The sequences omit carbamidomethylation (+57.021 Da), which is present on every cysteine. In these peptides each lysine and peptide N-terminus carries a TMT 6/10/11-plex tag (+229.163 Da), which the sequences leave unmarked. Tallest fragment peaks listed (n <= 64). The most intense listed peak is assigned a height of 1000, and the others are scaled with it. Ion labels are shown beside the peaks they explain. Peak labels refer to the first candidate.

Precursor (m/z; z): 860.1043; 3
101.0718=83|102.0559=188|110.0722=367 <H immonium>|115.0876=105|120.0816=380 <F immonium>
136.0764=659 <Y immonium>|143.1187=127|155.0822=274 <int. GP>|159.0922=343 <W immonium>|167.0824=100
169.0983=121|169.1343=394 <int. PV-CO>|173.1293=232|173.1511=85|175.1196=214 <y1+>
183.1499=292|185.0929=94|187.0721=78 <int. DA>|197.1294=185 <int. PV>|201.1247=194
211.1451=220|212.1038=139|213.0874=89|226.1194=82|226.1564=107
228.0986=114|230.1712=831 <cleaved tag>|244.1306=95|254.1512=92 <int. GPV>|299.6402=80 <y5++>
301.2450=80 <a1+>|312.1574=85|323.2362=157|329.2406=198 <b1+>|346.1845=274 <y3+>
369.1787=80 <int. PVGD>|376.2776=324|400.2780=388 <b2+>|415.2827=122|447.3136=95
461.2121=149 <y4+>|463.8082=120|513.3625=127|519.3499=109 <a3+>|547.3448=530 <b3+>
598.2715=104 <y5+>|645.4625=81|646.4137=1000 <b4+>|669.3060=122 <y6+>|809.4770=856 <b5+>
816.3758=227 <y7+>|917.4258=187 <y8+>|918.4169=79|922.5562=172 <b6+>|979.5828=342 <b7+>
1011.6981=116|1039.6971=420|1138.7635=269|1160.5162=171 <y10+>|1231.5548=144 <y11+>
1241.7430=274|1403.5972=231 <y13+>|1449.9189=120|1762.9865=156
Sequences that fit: {"VAFVYIGPVGDAGWTFAHDNGR": 0.99}
Mods: only the fixed ones
Calculated mass: 2577.2967 Da
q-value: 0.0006
Organism: Cupriavidus necator
Neutral mass: 2577.291 Da
Residues whose order the peaks leave open: P8-V9, G10-D11, G13-W14, N20-G21

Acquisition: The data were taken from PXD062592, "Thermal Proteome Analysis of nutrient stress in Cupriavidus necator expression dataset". The sample was taken from Cupriavidus necator H16. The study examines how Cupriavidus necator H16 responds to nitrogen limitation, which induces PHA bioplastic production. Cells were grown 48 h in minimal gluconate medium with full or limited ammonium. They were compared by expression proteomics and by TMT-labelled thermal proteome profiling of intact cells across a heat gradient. Recorded for this sample: strain: H16; material: cells. The peptides result from digestion with trypsin. Acquired on Q Exactive. Fragments with a clear isotope pattern were recalculated as singly charged ions.